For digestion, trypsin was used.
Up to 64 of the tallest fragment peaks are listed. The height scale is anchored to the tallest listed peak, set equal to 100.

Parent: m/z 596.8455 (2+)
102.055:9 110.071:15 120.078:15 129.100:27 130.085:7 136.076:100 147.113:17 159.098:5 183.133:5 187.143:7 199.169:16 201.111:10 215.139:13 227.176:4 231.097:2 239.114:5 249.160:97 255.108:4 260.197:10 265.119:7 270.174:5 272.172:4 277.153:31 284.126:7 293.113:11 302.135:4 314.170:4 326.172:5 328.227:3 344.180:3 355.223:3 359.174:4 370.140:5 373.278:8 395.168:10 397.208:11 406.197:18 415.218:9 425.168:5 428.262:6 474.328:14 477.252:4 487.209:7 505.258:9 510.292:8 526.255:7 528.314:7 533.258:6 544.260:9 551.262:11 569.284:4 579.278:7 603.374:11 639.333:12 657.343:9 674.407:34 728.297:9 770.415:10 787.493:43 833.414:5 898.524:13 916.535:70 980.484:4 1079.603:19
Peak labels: [(147.113, "y1"), (260.197, "y2"), (373.278, "y3"), (474.328, "y4"), (603.374, "y5"), (674.407, "y6"), (787.493, "y7"), (916.535, "y8"), (1079.603, "y9"), (277.153, "b2"), (406.197, "b3"), (130.085, "y1-NH3"), (898.524, "y8-H2O"), (249.160, "a2"), (187.143, "int TL-CO"), (215.139, "int TL"), (227.176, "int LI"), (231.097, "int ET"), (265.119, "int YE-CO"), (284.126, "int AET-H2O"), (293.113, "int YE"), (302.135, "int AET"), (314.170, "int ELA"), (326.172, "int ETL-H2O"), (344.180, "int ETL"), (415.218, "int LAET"), (102.055, "immonium E"), (136.076, "immonium Y")]
Proposed sequence: LYELAETLIK 0.99
Formula: C56H93N11O17 | Share of listed intensity explained: 67% | Cleavages seen: 9 of 9 | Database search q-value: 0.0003 | Neutral mass: 1191.676 Da | Order taken from the database: none